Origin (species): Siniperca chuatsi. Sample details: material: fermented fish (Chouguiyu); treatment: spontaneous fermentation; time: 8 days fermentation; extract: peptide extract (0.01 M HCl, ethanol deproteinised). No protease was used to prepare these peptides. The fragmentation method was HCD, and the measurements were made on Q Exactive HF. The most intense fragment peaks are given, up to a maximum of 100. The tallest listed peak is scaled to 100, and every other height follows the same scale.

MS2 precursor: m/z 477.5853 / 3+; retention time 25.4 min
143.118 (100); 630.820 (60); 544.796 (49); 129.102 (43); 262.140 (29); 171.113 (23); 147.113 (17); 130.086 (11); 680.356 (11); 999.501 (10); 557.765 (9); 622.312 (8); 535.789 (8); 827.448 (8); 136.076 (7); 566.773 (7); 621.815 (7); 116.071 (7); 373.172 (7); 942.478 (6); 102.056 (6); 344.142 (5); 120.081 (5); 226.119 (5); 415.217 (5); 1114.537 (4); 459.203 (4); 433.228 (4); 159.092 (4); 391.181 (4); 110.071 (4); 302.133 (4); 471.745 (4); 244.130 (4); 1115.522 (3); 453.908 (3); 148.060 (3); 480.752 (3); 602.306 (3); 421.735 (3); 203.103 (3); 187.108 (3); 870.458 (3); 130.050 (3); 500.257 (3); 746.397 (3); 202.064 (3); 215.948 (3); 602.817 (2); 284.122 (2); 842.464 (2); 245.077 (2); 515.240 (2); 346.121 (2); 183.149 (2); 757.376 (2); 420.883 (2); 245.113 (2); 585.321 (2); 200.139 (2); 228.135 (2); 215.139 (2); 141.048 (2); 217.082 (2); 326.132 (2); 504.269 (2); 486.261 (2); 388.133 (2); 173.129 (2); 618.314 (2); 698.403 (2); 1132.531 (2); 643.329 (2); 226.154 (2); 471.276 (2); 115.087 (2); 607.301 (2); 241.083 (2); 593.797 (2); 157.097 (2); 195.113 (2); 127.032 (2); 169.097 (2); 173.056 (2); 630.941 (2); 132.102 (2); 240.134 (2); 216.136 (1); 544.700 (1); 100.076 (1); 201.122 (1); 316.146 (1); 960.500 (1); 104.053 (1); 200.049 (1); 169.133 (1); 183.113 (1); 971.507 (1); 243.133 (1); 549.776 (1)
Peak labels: 147.113 y1 +K, 262.140 y2 +D, 391.181 y3 +E, 504.269 y4 +I, 618.314 y5 +N, 746.397 y6 +K, 544.796 y8++ +WR, 602.306 y9++ +D, 630.820 y10++ +G, 420.883 y10+++, 680.356 y11++ +V, 453.908 y11+++, 171.113 b2 +AV, 228.135 b3 +G, 129.102 y1-H2O, 130.086 y1-NH3, 244.130 y2-H2O, 245.113 y2-NH3, 373.172 y3-H2O, 486.261 y4-H2O, 535.789 y8-H2O++, 593.797 y9-NH3++, 621.815 y10-H2O++, 622.312 y10-NH3++, 143.118 a2, 200.139 a3, 157.097 int. VG, 173.056 int. GD, 215.139 int. IE-CO, 217.082 int. ED-CO, 243.133 int. IE, 245.077 int. ED, 515.240 int. GDWR, 102.056 immonium E, 159.092 immonium W
Putative peptide: AVGDWRKNIEDK
Assignment confidence: confident, 99%
Alternatives: none
Molecular formula: C62H99N19O20
Theoretical neutral mass: 1429.7314 Da
Observed mass: 1429.734 Da